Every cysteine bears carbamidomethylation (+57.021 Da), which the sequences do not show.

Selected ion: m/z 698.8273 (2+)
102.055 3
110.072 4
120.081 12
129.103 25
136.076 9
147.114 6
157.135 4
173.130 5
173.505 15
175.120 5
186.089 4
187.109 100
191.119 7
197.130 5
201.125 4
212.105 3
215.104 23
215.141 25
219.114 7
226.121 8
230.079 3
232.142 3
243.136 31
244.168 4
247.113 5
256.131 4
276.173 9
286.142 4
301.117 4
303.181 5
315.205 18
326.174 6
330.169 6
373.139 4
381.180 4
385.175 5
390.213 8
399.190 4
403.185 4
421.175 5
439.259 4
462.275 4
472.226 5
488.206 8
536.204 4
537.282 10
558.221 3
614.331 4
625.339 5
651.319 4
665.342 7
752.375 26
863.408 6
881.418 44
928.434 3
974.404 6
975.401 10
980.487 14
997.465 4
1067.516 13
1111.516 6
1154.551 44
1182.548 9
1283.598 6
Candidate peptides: {"DVANDQEYFKPA": "99%"}
Mods: none
Precursor error: +6.7 ppm
Share of listed intensity explained: 33%
Species: Saccharomyces cerevisiae
Observed mass: 1395.640 Da
Peptide ends: one end was not made by the enzyme
Order taken from the database: D1-V2, D5-E7, P11-A12
Ion assignments:
- y2, 187.11
- y3, 315.21
- y4, 462.28
- y5, 625.34
- y8, 997.47
- y9, 1111.52
- y10, 1182.55
- b2, 215.10
- b3, 286.14
- int(AND), 301.12
- int(DQE), 373.14
- int(QEY), 421.18
- int(DQEY), 536.20
- imm. E, 102.06
- imm. F, 120.08
- imm. Y, 136.08

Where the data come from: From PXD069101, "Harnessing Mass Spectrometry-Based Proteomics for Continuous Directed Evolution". Species sampled: Saccharomyces cerevisiae. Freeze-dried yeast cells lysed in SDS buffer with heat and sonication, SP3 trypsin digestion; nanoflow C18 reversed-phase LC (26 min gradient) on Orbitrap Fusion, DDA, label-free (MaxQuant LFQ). Sample details: method: nano C18 LC, Orbitrap Fusion DDA, label-free. The sample was digested using trypsin. Fragment ions were generated by HCD.